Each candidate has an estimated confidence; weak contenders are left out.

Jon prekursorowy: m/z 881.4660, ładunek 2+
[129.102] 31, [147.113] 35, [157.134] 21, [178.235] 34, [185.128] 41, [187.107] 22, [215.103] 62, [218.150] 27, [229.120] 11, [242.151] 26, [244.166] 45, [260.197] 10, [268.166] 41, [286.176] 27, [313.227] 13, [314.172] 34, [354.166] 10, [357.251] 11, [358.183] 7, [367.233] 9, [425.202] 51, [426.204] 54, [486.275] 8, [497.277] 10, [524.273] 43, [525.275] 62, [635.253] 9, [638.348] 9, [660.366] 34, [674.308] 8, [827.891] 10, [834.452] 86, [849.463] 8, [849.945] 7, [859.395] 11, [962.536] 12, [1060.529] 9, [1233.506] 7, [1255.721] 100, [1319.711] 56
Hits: {"DVVEPM(+15.99)LKPQWYIK": "almost certain, 99%"}
Mods: oxidation on M6
Chemical formula: C83H128N18O22S
Precursor mass error: +0.2 ppm
Matched intensity: 51%
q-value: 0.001
Order not shown by the fragments: D1-V2, P5-K8, P9-Y12
Fragment ions: y1-H2O (129.102), y1 (147.113), a2 (187.107), b2 (215.103), y2 (260.197), a3 (286.176), b3 (314.172), int. PM(+15.99)L (358.183), b4-H2O (425.202), int. PM(+15.99)LK (486.275), y10 2+ (660.366), y6 (834.452), precursor-CH4SO 2+ (849.463), y10-CH4SO (1255.721), y10 (1319.711)

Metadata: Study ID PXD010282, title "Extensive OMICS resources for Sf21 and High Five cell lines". Species listed for the study: Spodoptera frugiperda and Trichoplusia ni. Sample details: strain: High Five; material: cells; extract: tryptic peptides, high pH reversed-phase prefractionated; method: MaxQuant Andromeda peak list, HCD FTMS. Digestion was done with trypsin. Fragment m/z values are singly charged equivalents where a charge could be assigned, and as recorded otherwise.